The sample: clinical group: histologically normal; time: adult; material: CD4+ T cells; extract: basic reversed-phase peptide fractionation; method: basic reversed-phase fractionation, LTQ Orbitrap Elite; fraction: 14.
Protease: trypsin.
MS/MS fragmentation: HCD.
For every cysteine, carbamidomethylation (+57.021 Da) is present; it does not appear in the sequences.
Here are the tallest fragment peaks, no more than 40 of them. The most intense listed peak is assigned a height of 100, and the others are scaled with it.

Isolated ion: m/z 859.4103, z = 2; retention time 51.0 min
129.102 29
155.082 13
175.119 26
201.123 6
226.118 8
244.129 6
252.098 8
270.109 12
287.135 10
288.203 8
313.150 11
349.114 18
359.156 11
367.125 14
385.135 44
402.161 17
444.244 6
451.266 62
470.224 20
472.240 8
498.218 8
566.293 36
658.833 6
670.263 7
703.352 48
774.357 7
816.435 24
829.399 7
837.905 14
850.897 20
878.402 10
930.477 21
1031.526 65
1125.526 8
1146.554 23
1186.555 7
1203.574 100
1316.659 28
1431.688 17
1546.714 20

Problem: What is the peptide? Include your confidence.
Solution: (carb)-KDDLGDTNLHDYLR, probability 0.99

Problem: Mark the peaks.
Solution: 175.119 -> y1 | 288.203 -> y2 | 451.266 -> y3 | 566.293 -> y4 | 703.352 -> y5 | 816.435 -> y6 | 930.477 -> y7 | 1031.526 -> y8 | 1146.554 -> y9 | 1203.574 -> y10 | 1316.659 -> y11 | 658.833 -> y11^2 | 1431.688 -> y12 | 1546.714 -> y13 | 287.135 -> b2 | 402.161 -> b3 | 1186.555 -> y10-NH3 | 270.109 -> b2-NH3 | 385.135 -> b3-NH3 | 498.218 -> b4-NH3 | 670.263 -> b6-NH3 | 850.897 -> precursor-NH3^2